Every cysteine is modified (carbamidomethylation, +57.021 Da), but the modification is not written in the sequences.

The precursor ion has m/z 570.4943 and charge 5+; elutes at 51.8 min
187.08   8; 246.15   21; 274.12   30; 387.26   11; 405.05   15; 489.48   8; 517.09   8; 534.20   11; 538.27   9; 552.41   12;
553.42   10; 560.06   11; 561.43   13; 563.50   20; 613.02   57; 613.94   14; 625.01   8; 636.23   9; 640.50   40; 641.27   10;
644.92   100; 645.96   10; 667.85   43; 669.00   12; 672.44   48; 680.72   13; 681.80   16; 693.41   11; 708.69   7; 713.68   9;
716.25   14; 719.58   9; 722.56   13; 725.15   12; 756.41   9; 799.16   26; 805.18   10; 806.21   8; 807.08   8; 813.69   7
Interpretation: SWKYKN(deam)NSDISSTRGFPSVLRGGKY (tentative) / SWKYKNN(deam)SDISSTRGFPSVLRGGKY (speculative)
Same sequence; the site is what is uncertain.
Fragment annotation for the leading candidate:
  274.12 b2
  246.15 a2
  405.05 b6^2
  693.41 y6 or b5
  538.27 y15^3
  625.01 b16^3

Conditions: The sample is from Homo sapiens. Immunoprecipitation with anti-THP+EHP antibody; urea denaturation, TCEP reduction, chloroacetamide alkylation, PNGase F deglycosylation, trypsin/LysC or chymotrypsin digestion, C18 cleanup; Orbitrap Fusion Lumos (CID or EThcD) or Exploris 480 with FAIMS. Sample conditions: method: Orbitrap Fusion Lumos, chymotrypsin digest, CID. Protease used: chymotrypsin. MS2 fragmentation method: CID. Expect fragment mass errors of up to 0.5 m/z.